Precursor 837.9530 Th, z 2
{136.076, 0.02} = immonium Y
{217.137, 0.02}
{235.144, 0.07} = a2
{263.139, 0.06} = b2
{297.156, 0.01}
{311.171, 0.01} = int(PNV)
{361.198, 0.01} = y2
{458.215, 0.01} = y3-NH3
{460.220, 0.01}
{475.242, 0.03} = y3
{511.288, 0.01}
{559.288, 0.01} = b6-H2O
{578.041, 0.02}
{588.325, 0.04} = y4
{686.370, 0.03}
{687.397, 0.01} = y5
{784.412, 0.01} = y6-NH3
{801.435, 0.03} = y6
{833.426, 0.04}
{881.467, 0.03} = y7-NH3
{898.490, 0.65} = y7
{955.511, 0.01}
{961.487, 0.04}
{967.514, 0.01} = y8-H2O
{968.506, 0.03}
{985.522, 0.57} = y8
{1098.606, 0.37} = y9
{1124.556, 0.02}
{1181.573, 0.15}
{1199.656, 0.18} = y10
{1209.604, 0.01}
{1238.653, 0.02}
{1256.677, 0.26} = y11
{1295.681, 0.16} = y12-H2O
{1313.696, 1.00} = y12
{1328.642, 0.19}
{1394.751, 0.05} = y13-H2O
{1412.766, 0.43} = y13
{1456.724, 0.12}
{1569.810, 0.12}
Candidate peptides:
1. VYVGGTLSPNVLNWR (confidence 99%)
Modifications: none
Chemical formula: C77H119N21O21
Calculated mass: 1673.8889 Da
Share of listed intensity explained: 83%
Backbone bonds with an ion: 12 of 14
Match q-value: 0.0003
From protein: C-reactive protein (Crp, P14847)
Residues: 193-207
Neutral mass: 1673.891 Da
Termini: one end was not made by the enzyme
Residues whose order the peaks leave open: V1-Y2, W14-R15

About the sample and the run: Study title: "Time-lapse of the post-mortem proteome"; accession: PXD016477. Taxonomy: Mus musculus. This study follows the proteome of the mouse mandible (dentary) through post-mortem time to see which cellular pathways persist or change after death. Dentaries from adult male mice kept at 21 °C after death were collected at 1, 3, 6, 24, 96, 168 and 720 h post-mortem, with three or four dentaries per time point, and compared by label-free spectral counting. The enzyme used for digestion was trypsin. For these measurements the instrument was Q Exactive.